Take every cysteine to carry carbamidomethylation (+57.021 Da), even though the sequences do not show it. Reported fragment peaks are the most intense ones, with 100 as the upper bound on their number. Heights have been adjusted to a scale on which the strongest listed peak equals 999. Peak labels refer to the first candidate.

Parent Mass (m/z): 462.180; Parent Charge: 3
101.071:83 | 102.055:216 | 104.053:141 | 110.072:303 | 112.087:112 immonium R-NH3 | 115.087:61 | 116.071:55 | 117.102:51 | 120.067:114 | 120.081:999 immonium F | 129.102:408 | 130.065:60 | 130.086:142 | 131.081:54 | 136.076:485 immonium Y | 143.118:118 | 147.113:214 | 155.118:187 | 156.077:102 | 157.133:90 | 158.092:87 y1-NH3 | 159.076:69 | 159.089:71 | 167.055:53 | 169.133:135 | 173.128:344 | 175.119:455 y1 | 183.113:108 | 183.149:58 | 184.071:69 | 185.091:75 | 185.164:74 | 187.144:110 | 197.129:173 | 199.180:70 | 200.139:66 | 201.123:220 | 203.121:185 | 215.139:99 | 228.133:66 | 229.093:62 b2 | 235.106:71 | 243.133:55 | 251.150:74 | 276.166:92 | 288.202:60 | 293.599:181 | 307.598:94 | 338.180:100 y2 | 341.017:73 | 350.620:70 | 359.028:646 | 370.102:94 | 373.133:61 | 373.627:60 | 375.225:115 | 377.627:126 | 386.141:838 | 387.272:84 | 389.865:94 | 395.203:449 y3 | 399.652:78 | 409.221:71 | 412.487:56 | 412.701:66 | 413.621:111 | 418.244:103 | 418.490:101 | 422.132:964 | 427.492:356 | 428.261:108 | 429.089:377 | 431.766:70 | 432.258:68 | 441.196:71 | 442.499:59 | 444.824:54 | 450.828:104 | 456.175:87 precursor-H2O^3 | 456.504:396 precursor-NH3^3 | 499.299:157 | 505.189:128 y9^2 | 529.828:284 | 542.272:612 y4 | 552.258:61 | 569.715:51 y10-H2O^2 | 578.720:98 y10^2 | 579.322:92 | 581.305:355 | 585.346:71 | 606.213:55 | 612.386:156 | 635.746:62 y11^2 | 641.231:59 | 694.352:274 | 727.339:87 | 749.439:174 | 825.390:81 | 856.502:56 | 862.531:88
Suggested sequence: NNFAEGGDFGYR with a calcium ion in place of two protons (+37.947 Da); the site is not settled
Certainty: fairly confident, 90%

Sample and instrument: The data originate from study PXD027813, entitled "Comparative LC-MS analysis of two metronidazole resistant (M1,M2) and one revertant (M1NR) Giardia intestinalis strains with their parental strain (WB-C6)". Derived from Giardia lamblia ATCC 50803. Conditions of this sample: material: trophozoite cells; medium: TYI-S-33; strain: WB-C6; genotype: parental, metronidazole sensitive. Peptides were produced with trypsin as the protease. How were the spectra acquired? On Q Exactive Plus, using HCD.